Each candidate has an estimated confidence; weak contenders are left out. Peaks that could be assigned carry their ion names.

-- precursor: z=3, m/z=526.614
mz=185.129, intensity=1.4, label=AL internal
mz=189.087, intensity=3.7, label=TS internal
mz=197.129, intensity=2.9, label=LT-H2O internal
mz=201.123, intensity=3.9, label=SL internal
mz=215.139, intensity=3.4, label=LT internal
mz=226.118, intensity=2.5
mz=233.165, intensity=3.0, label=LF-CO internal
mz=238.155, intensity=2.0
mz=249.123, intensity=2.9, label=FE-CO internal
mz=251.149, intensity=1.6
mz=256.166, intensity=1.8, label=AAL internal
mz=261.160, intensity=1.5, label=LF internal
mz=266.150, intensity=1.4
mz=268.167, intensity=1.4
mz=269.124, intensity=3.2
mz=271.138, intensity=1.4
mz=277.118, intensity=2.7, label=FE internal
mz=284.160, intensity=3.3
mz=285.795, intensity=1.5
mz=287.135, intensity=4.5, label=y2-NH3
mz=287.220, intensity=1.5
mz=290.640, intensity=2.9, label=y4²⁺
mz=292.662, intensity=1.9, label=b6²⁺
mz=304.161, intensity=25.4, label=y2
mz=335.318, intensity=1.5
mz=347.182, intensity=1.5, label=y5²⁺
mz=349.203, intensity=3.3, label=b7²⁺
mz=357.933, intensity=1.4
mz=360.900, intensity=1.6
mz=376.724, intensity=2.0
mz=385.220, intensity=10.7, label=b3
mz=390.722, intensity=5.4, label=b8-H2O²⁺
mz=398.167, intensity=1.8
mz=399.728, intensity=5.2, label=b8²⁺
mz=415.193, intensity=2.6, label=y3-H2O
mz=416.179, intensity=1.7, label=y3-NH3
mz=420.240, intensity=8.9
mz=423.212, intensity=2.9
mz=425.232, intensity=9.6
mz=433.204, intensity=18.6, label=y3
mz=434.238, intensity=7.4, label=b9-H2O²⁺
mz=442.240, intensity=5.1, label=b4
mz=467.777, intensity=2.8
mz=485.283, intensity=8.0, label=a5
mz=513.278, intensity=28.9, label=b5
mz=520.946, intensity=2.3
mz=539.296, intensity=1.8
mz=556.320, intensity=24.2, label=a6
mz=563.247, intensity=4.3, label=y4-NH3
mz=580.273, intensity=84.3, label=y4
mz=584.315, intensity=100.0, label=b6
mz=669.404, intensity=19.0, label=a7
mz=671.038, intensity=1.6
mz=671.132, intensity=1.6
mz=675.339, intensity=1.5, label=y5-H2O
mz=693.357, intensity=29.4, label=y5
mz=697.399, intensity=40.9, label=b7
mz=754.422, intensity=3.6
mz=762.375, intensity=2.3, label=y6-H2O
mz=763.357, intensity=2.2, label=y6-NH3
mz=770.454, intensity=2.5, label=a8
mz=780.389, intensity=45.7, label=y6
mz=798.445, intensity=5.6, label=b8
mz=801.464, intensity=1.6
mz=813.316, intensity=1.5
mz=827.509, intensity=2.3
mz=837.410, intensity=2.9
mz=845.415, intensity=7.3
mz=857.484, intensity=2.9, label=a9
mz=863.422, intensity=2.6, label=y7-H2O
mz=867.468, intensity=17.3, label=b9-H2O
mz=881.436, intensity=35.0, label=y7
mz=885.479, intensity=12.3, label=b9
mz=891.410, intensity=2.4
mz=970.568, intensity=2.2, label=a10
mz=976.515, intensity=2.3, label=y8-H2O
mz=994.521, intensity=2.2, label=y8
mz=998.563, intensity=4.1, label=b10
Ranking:
1. RLDGAALTSLFEER, 99%
PTMs: none
Elemental formula: C68H112N20O23
Calculated mass: 1576.8209 Da
Matched intensity: 88%
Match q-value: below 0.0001
Species: Chlorobaculum tepidum
Observed mass: 1576.820 Da
Residues the ladder does not order: R1-D3, E13-R14

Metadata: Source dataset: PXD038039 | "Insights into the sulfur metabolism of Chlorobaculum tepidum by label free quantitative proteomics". Taxon: Chlorobaculum tepidum TLS. Sample details: material: whole cell lysate; time: 40 hours post incubation. Digestion enzyme: trypsin. Fragment ions were generated by HCD.